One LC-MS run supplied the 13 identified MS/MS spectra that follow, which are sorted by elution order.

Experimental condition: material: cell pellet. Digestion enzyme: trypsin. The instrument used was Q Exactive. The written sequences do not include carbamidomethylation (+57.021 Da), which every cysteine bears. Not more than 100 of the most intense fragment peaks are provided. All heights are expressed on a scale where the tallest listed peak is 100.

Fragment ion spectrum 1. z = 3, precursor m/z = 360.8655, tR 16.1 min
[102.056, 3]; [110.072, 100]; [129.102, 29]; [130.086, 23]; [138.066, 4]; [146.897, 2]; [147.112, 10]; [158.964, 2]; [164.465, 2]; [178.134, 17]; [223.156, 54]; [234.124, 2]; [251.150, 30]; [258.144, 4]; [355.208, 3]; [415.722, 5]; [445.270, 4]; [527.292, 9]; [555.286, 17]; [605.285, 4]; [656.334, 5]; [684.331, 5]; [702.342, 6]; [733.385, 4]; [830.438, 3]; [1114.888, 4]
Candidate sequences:
1) HLPTRAEEK - 90%
Modified residues: none | Protein: Histidine--tRNA ligase (hisS, A0AAE6M688) | Residues the ladder does not order: H1-L2, T4-E8
What each peak is: 102.06 [imm. E] | 110.07 [imm. H] | 129.10 [y1-18] | 130.09 [y1-17] | 147.11 [y1] | 223.16 [a2] | 251.15 [b2] | 258.14 [y2-18] | 355.21 [internal PTR] | 415.72 [y7(2+)] | 555.29 [internal PTRAE] | 684.33 [internal PTRAEE] | 733.39 [y6] | 830.44 [y7]

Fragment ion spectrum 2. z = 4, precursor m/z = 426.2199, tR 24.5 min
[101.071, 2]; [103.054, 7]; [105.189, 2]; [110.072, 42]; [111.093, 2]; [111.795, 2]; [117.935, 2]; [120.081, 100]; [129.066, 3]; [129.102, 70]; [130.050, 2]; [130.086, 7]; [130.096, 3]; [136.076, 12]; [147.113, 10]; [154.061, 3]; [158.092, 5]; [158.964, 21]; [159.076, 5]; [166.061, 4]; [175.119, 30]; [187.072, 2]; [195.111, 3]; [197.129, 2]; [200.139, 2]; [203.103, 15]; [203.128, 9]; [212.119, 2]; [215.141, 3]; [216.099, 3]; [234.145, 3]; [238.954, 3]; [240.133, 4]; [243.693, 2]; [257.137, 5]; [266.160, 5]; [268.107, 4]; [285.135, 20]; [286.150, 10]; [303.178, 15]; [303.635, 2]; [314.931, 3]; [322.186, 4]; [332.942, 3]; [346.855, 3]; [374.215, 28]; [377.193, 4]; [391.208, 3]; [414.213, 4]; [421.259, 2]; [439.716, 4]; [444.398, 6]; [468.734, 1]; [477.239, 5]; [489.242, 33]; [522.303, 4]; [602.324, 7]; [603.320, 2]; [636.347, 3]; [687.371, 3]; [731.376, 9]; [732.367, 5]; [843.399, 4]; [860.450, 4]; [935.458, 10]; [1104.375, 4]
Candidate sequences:
1) FHKEETAKELDAQR - 99%
Modified residues: none | Protein: Phosphoglycerate kinase (pgk, A0A0B7GTT2) | Residues the ladder does not order: F1-H2, K3-A7
What each peak is: 101.07 [imm. Q] | 110.07 [imm. H] | 120.08 [imm. F] | 158.09 [y1-17] | 159.08 [internal DA-28] | 175.12 [y1] | 187.07 [internal DA] | 200.14 [internal AK] | 257.14 [a2] | 266.16 [internal HK] | 285.14 [b2] | 286.15 [y2-17] | 303.18 [y2] | 374.22 [y3] | 489.24 [y4] | 602.32 [y5] | 731.38 [y6] | 843.40 [b7]

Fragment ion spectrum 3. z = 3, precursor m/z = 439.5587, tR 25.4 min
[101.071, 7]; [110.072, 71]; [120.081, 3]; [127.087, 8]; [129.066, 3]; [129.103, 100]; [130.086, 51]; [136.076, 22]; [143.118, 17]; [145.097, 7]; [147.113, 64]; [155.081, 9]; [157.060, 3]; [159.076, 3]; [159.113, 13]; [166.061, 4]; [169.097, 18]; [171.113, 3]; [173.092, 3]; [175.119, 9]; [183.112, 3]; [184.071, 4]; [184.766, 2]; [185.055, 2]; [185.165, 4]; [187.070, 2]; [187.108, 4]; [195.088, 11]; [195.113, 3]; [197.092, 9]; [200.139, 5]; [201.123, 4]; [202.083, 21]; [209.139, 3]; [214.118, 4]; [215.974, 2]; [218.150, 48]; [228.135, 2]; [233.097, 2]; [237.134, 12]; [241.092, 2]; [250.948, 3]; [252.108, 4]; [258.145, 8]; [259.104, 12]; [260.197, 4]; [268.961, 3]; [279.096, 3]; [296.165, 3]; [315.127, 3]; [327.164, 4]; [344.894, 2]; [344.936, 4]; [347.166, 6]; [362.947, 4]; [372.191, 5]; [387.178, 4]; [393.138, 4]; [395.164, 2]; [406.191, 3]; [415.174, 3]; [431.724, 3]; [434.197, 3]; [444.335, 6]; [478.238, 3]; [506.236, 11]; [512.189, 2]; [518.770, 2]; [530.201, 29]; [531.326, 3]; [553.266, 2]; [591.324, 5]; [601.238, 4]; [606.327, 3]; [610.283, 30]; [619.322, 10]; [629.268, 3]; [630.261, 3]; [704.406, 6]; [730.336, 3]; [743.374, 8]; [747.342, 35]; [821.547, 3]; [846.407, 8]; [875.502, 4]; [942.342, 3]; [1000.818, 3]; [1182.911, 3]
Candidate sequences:
1) VNSGIVHGGYDAK - 99%
Modified residues: none | Protein: FAD dependent oxidoreductase (FUT82_04420, A0A0B7GTD3) | Residues the ladder does not order: V1-N2, S3-I5, G9-D11
What each peak is: 110.07 [imm. H] | 129.10 [y1-18] | 130.09 [y1-17] | 136.08 [imm. Y] | 143.12 [internal GI-28] | 147.11 [y1] | 159.08 [internal DA-28] | 171.11 [internal GI] | 184.07 [internal NS-18] | 187.07 [internal DA] | 195.09 [internal HG] | 197.09 [b2-17] | 200.14 [y2-18] | 201.12 [y2-17] | 202.08 [internal NS] | 209.14 [internal VH-28] | 214.12 [b2] | 218.15 [y2] | 237.13 [internal VH] | 241.09 [internal NSG-18] | 252.11 [internal HGG] | 258.15 [internal SGI] | 259.10 [internal NSG] | 279.10 [internal YD] | 372.19 [internal NSGI] | 393.14 [internal GGYD] | 415.17 [internal HGGY] | 553.27 [y5] | 610.28 [y6] | 747.34 [y7] | 846.41 [y8]

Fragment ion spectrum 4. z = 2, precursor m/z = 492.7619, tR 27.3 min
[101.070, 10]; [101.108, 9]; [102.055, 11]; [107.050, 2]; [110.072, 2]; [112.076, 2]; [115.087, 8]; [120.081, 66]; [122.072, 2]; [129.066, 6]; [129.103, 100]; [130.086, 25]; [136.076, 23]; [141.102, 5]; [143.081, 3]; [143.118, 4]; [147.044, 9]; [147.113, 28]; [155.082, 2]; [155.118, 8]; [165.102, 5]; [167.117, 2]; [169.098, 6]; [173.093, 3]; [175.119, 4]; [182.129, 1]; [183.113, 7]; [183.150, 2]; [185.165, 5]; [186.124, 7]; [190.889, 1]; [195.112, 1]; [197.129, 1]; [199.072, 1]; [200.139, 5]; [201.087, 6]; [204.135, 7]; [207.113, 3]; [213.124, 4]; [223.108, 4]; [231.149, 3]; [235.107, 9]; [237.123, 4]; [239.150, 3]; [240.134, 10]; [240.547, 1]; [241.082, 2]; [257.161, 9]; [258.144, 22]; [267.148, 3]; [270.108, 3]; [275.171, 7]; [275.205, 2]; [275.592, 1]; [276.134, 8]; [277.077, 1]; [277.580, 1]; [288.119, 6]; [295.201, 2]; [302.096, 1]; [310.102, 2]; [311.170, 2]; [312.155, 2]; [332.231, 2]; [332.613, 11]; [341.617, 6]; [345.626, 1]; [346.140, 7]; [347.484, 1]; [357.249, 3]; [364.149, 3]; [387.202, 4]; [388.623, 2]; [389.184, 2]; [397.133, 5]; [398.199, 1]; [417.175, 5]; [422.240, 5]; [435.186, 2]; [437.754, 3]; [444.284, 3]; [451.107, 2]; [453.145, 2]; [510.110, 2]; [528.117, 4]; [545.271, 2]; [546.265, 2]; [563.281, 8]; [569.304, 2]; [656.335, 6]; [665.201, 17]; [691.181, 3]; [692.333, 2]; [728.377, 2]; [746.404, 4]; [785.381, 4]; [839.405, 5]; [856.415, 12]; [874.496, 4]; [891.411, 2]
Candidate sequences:
1) KAESFFQK - 99%
Modified residues: none | Protein: DegT/DnrJ/EryC1/StrS aminotransferase family protein (spsC, A0A0B7GWZ4) | Residues the ladder does not order: none
What each peak is: 101.07 [imm. Q] | 101.11 [a1] | 102.06 [imm. E] | 120.08 [imm. F] | 129.10 [y1-18] | 130.09 [y1-17] | 147.11 [y1] | 182.13 [b2-18] | 183.11 [b2-17] | 200.14 [b2] | 257.16 [y2-18] | 258.14 [y2-17] | 270.11 [internal AES-18] | 275.17 [y2] | 288.12 [internal AES] | 311.17 [b3-18] | 312.16 [b3-17] | 346.14 [internal ESF-18] | 364.15 [internal ESF] | 398.20 [b4-18] | 422.24 [y3] | 435.19 [internal AESF] | 545.27 [b5-18] | 563.28 [b5] | 569.30 [y4] | 656.34 [y5] | 692.33 [b6-18] | 785.38 [y6] | 856.42 [y7]

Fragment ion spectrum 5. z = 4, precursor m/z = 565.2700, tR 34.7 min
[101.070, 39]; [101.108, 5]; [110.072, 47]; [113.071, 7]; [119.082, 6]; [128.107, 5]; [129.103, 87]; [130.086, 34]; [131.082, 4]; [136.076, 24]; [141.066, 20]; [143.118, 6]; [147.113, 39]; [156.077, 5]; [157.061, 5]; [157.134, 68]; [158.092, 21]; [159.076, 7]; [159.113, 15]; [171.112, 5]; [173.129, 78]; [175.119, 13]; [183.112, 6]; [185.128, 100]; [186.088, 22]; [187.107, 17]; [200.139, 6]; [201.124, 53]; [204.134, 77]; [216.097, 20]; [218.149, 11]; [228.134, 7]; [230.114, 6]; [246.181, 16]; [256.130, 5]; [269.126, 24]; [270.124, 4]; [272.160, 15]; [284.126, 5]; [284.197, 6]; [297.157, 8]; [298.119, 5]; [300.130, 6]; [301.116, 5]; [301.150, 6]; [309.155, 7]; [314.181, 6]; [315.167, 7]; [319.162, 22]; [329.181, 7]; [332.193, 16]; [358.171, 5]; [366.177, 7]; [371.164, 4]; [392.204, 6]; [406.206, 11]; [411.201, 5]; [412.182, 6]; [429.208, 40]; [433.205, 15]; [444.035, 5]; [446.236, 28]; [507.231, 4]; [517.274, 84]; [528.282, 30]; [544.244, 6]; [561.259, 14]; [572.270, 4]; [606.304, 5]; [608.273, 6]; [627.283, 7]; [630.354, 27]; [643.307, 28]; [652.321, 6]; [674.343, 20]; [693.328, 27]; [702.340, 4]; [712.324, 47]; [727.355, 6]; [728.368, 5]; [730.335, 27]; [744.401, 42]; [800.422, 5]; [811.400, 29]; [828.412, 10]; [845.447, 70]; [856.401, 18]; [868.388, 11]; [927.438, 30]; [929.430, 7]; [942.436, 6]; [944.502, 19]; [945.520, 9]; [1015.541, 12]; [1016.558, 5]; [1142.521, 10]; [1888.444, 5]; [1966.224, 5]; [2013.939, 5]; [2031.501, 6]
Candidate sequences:
1) KNADVDSVGTQADM(+15.99)HLQNNGK - 90%
Modified residues: oxidation on M14 | Protein: Uncharacterized protein TP-0789 domain-containing protein (TPHV1_60063, A0A0B7H1H6) | Residues the ladder does not order: K1-A3, V8-Q11, D13-N19
What each peak is: 101.07 [imm. Q] | 101.11 [a1] | 110.07 [imm. H] | 113.07 [b2-18(2+)] | 129.10 [y1-18] | 130.09 [y1-17] | 147.11 [y1] | 187.11 [y2-17] | 204.13 [y2] | 256.13 [b5-17(2+)] | 297.16 [b3-17] | 301.12 [internal NAD] | 301.15 [y3-17] | 314.18 [b3] | 358.17 [y9(3+)] | 406.21 [b8-18(2+)] | 411.20 [b4-18] | 412.18 [b4-17] | 429.21 [b4] | 528.28 [b5] | 572.27 [y10(2+)] | 627.28 [y11-18(2+)] | 643.31 [b6] | 702.34 [a7] | 712.32 [b7-18] | 730.34 [b7] | 811.40 [b8-18]
Likely co-fragmented peptide: LAVTNIANNAK (2+), giving 185.13 [b2] | 218.15 [y2] | 284.20 [b3] | 332.19 [y3] | 446.24 [y4] | 517.27 [y5] | 630.35 [y6] | 744.40 [y7] | 845.45 [y8]

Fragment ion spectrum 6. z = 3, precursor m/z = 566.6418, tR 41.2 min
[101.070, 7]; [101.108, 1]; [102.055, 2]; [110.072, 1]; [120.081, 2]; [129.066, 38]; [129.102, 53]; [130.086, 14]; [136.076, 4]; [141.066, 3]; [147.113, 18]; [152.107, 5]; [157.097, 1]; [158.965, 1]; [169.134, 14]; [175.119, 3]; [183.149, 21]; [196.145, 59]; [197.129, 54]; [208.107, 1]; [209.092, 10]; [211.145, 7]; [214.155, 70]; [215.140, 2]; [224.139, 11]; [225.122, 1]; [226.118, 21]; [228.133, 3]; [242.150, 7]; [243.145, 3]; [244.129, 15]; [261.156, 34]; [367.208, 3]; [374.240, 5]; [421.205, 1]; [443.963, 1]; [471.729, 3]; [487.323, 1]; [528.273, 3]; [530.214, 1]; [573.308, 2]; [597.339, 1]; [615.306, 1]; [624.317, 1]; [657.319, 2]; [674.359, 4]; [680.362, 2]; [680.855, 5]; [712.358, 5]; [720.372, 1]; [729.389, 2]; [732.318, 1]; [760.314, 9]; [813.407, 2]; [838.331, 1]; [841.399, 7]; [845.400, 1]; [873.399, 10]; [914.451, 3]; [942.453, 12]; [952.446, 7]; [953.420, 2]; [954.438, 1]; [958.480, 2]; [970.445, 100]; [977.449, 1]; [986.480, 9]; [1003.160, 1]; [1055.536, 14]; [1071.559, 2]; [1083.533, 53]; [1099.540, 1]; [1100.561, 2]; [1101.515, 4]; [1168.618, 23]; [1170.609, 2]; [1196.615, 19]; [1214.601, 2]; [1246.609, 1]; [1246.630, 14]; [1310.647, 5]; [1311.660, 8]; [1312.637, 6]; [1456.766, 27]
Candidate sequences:
1) QIPLTERDEEIINK - 99%
Modified residues: none | Protein: DNA-directed RNA polymerase subunit beta (rpoB, A0A0B7GX19) | Residues the ladder does not order: Q1-I2, T5-E10
What each peak is: 101.07 [a1] | 101.11 [imm. K] | 102.06 [imm. E] | 129.10 [y1-18] | 130.09 [y1-17] | 147.11 [y1] | 214.16 [a2] | 224.14 [b2-18] | 225.12 [b2-17] | 242.15 [b2] | 243.15 [y2-18] | 244.13 [y2-17] | 261.16 [y2] | 374.24 [y3] | 487.32 [y4] | 597.34 [internal PLTER] | 615.31 [y10-17(2+)] | 680.36 [y11(2+)] | 712.36 [internal PLTERD] | 720.37 [y12-17(2+)] | 1246.63 [y10] | 1456.77 [y12]

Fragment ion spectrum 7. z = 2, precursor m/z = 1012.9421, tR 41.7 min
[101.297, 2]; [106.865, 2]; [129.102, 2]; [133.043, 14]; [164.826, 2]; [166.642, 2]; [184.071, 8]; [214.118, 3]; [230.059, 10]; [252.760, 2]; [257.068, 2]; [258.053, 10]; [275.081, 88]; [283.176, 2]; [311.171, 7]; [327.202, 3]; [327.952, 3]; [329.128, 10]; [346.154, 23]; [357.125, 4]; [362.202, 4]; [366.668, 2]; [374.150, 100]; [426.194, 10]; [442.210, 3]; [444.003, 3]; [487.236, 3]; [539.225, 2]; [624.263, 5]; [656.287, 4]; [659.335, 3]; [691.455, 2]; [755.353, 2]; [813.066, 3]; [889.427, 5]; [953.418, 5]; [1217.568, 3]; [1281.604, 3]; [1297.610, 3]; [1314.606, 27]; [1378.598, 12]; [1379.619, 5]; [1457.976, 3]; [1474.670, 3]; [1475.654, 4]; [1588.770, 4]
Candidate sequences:
1) CNVICPGGVDTEVM(+15.99)DSQK - 90%
Modified residues: oxidation on M14 | Protein: Oxidoreductase, short chain dehydrogenase/reductase family protein (FUT82_04375, A0A0B7GW07) | Residues the ladder does not order: C1-N2, P6-D10, T11-V13, M14-D15, S16-K18
What each peak is: 129.10 [y1-18] | 133.04 [a1] | 214.12 [internal NV] | 257.07 [b2-18] | 258.05 [b2-17] | 275.08 [b2] | 311.17 [internal PGGV] | 327.20 [internal NVI] | 346.15 [a3] | 357.13 [b3-17] | 362.20 [y3] | 374.15 [b3] | 426.19 [internal PGGVD] | 487.24 [b4] | 624.26 [y5] | 659.34 [y6-64] | 889.43 [y8-64] | 953.42 [y8] | 1217.57 [y12-64] | 1314.61 [y13-64] | 1378.60 [y13]

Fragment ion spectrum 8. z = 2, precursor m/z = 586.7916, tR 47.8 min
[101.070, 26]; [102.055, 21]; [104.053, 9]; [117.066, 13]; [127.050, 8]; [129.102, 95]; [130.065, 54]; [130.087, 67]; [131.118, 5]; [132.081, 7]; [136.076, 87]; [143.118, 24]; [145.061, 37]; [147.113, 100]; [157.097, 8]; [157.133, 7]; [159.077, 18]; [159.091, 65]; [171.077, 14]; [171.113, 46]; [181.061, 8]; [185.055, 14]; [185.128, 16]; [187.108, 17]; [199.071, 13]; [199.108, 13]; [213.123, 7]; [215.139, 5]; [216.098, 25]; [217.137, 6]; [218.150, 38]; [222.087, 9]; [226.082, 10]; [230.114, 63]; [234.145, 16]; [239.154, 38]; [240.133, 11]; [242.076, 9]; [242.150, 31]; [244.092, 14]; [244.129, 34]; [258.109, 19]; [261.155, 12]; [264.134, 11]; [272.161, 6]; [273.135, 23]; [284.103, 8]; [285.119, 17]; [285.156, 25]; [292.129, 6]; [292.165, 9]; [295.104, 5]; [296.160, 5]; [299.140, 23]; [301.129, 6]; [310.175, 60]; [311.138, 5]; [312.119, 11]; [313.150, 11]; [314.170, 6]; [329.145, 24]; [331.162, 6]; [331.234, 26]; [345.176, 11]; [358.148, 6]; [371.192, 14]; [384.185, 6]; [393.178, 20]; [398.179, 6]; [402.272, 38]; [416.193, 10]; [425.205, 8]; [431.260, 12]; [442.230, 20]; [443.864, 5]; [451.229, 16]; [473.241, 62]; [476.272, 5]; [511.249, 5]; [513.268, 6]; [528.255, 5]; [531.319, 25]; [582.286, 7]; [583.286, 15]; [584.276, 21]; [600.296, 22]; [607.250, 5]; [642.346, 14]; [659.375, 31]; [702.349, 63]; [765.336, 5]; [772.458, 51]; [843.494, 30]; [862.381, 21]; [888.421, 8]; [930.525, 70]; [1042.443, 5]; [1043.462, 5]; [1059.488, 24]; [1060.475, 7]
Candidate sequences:
1) LGNWTQYYK - 99%
Modified residues: none | Protein: dTDP-4-amino-4,6-dideoxygalactose transaminase (rffA, A0AAE6ITN6) | Residues the ladder does not order: T5-Q6
What each peak is: 101.07 [imm. Q] | 129.10 [y1-18] | 130.09 [y1-17] | 136.08 [imm. Y] | 143.12 [a2] | 147.11 [y1] | 159.09 [imm. W] | 171.11 [b2] | 285.16 [b3] | 292.17 [y2-18] | 310.18 [y2] | 358.15 [internal GNW] | 393.18 [internal TQY] | 398.18 [internal WTQ-18] | 416.19 [internal WTQ] | 473.24 [y3] | 583.29 [y4-18] | 584.28 [y4-17] | 702.35 [y5] | 888.42 [y6] | 1059.49 [y8]
Likely co-fragmented peptide: SGVSALQEALAK (2+), giving 145.06 [b2] | 218.15 [y2] | 244.13 [b3] | 331.16 [b4] | 331.23 [y3] | 402.27 [y4] | 659.38 [y6] | 772.46 [y7] | 843.49 [y8] | 930.53 [y9]

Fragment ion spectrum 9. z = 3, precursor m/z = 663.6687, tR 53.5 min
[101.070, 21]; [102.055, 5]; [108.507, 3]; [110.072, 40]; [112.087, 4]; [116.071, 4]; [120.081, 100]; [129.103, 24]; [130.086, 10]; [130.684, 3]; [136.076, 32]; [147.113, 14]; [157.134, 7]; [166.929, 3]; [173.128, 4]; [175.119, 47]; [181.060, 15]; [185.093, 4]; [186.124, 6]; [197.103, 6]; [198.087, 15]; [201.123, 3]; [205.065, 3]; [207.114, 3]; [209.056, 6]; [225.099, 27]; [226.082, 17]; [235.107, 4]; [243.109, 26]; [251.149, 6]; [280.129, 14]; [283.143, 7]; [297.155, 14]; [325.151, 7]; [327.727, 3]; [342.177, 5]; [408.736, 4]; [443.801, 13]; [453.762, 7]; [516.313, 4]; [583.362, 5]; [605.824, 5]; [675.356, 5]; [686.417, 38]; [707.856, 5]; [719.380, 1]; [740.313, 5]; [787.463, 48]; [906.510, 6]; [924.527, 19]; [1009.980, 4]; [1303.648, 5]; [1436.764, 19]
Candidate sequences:
1) QNVFSGM(+15.99)GDLHTGIILDR - 90%
Modified residues: oxidation on M7 | Protein: Elongation factor G (fusA, A0A0B7GUM4) | Residues the ladder does not order: Q1-N2, F4-L10, G13-I14, I15-D17
What each peak is: 101.07 [a1] | 110.07 [imm. H] | 112.09 [imm. R-17] | 120.08 [imm. F] | 175.12 [y1] | 205.07 [internal GM(+15.99)] | 207.11 [internal FS-28] | 225.10 [b2-18] | 226.08 [b2-17] | 235.11 [internal FS] | 243.11 [b2] | 251.15 [internal LH] | 325.15 [b3-17] | 342.18 [b3] | 453.76 [y8-18(2+)] | 516.31 [y4] | 686.42 [y6] | 787.46 [y7] | 906.51 [y8-18] | 924.53 [y8]

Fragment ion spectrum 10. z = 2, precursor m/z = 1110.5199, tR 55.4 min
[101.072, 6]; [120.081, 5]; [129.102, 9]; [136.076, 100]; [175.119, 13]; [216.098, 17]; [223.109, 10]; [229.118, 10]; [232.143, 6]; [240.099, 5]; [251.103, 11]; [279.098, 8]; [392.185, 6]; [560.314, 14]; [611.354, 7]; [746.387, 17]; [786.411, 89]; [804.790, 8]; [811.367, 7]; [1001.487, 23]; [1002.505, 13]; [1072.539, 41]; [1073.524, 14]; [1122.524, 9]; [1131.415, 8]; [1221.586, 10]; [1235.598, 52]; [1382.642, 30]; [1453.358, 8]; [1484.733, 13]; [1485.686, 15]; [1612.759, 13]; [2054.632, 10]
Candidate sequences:
1) LDYSQETFYATNPETNIGR via the M+1 peak - 90%
Modified residues: none | Residues the ladder does not order: L1-D2, S4-Q5, E6-F8, A10-N12, P13-E14, T15-I17
What each peak is: 101.07 [imm. Q] | 120.08 [imm. F] | 136.08 [imm. Y] | 175.12 [y1] | 216.10 [internal SQ] | 223.11 [internal YS-28] | 229.12 [b2] | 232.14 [y2] | 251.10 [internal YS] | 279.10 [internal DY] | 392.19 [b3] | 560.31 [y5] | 786.41 [y7] | 1072.54 [y10] | 1235.60 [y11] | 1612.76 [y14]

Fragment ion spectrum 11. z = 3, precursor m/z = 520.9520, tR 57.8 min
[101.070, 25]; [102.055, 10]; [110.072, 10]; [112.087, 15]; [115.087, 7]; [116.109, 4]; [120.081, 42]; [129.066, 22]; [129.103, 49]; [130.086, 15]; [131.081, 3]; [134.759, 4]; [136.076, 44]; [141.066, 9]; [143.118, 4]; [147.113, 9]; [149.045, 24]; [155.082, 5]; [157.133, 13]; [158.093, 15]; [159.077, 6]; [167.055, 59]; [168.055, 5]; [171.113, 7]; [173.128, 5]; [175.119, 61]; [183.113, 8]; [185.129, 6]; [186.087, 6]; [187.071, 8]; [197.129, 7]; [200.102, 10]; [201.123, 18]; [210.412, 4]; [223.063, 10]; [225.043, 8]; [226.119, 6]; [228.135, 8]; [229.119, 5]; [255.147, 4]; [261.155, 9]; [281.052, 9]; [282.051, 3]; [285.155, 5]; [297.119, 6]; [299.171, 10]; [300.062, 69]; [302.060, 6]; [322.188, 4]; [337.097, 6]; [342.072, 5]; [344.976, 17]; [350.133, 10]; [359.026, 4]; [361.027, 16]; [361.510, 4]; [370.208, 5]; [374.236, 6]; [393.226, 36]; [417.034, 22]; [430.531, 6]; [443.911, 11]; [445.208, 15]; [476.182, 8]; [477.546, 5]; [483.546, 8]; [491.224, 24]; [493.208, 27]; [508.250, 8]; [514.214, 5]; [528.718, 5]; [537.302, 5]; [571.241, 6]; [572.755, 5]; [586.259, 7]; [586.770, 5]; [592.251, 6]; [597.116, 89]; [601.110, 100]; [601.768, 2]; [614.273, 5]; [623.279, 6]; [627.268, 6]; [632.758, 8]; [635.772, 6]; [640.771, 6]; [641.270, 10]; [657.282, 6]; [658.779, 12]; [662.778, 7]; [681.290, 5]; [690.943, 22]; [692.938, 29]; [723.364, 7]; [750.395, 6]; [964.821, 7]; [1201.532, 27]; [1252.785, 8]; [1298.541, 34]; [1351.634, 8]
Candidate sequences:
1) GAALNAVQIGEYLNK - 90%
Modified residues: none | Protein: Aspartate-semialdehyde dehydrogenase (asd, A0AAE6M775) | Residues the ladder does not order: G1-A2, L4-I9, G10-E11
What each peak is: 101.07 [a2] | 102.06 [imm. E] | 129.07 [b2] | 129.10 [y1-18] | 130.09 [y1-17] | 131.08 [y2(2+)] | 136.08 [imm. Y] | 147.11 [y1] | 200.10 [b3] | 261.16 [y2] | 374.24 [y3] | 537.30 [y4] | 723.36 [y6]

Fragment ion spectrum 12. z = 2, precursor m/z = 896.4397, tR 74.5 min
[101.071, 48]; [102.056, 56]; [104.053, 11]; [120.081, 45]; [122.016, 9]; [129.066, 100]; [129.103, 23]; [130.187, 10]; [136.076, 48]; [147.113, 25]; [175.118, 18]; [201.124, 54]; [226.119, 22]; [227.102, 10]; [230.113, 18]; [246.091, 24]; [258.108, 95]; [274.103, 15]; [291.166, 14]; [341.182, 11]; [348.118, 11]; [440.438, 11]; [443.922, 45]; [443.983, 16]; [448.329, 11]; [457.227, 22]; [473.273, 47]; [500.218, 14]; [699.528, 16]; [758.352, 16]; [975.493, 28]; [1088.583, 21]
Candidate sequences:
1) GAEVTMDISADLEELAK - 90%
Modified residues: none | Protein: Pseudouridine-5'-phosphate glycosidase (yeiN, A0A0B7GQT0) | Residues the ladder does not order: G1-A2, V4-D7, S9-A16
What each peak is: 101.07 [a2] | 102.06 [imm. E] | 104.05 [imm. M] | 129.07 [b2] | 129.10 [y1-18] | 147.11 [y1] | 201.12 [y2-17] | 230.11 [a3] | 258.11 [b3] | 274.10 [internal SAD] | 975.49 [y9] | 1088.58 [y10]

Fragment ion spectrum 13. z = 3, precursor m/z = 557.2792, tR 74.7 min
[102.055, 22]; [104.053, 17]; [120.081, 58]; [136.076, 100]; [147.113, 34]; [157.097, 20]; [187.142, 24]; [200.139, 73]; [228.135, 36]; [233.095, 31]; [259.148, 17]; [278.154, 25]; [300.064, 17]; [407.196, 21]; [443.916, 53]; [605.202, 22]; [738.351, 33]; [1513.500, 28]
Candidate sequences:
1) NIELYDALTMVEMK - 90%
Modified residues: none | Protein: Outer membrane protein assembly factor BamD (bamD, A0A0B7GQF7) | Residues the ladder does not order: N1-I2, E3-L8, T9-V11
What each peak is: 102.06 [imm. E] | 104.05 [imm. M] | 136.08 [imm. Y] | 147.11 [y1] | 200.14 [a2] | 228.14 [b2] | 233.10 [internal TM] | 278.15 [y2] | 407.20 [y3] | 738.35 [y6]